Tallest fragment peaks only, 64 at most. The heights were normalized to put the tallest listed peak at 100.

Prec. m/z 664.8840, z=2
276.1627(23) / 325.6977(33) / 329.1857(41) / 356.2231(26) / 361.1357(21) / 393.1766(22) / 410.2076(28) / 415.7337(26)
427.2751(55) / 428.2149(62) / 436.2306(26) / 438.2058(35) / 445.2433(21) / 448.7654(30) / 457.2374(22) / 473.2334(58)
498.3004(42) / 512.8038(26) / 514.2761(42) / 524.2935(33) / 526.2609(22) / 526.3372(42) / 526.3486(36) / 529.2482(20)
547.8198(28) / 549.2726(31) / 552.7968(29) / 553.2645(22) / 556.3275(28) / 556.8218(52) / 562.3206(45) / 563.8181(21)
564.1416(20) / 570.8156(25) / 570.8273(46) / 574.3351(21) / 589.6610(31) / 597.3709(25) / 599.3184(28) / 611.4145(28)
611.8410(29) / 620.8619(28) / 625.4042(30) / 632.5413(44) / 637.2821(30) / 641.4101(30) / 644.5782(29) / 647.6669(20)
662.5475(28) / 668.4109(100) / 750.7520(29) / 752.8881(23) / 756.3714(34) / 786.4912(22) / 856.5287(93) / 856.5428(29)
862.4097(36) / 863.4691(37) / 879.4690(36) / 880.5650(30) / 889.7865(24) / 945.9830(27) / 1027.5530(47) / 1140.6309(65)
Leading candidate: SGTNIAAGKAVGIVA
Confidence in the match: 0.90
Chemical formula: C57H101N17O19
Error: +5.6 ppm
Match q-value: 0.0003
Precursor neutral mass: 1327.753 Da
Explained peaks: 436.2306 [b10^2+]; 473.2334 [b5]; 514.2761 [b12^2+]; 526.2609 [b6-H2O]; 570.8273 [b13^2+]; 611.8410 [b14-NH3^2+]; 856.5287 [y10]; 1027.5530 [b12]; 1140.6309 [b13]

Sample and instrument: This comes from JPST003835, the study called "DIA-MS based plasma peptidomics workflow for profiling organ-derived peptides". Derived from Mus musculus. Conditions of this sample: material: muscle; extract: endogenous peptide extract. No protease step here; the peptides were measured undigested. The peptides were measured on timsTOF HT.